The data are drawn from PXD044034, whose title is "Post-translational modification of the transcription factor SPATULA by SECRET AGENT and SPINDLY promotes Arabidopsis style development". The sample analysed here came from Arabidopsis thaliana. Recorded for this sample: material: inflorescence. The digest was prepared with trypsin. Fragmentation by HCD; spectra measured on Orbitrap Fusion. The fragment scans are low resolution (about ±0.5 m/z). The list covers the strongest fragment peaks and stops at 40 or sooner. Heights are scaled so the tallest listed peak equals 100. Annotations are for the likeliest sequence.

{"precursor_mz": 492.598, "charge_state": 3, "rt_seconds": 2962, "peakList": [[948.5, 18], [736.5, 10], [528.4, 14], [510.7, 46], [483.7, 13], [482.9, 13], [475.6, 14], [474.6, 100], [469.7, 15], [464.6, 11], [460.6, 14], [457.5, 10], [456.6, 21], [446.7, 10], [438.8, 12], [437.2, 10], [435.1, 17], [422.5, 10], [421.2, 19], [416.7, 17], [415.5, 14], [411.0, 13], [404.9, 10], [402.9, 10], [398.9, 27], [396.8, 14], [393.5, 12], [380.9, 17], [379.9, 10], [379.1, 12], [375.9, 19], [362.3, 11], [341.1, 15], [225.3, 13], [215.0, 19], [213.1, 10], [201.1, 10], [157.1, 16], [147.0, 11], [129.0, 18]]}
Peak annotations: none
Candidate: none found
Measured neutral mass: 1474.772 Da